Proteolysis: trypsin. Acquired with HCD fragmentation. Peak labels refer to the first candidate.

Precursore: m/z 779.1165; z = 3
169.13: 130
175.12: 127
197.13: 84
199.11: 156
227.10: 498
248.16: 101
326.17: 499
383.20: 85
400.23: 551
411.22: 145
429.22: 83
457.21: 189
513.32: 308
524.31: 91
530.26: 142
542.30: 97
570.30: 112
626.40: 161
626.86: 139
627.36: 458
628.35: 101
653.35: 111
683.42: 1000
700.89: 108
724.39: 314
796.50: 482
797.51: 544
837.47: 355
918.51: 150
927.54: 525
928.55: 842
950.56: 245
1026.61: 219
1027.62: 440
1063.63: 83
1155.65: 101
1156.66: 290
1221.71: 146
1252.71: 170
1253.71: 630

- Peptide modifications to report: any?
  No.

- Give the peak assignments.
  y2 +TK at 248.16; y3 +Y at 411.22; y4 +I at 524.31; y5 +E at 653.35; y6 +A at 724.39; y7 +L at 837.47; y8 +L at 950.56; y9 +L at 1063.63; y11 +SA at 1221.71; b8 at 918.51; b7-H2O++ at 400.23; int PSPF at 429.22; int PSPFT at 530.26

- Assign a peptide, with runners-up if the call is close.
  - IFKPSPFTPVSALLLAEIYTK | confident, 99%

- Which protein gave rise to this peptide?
  4-trimethylaminobutyraldehyde dehydrogenase (Aldh9a1, Q9JLJ2), residues 178 to 198.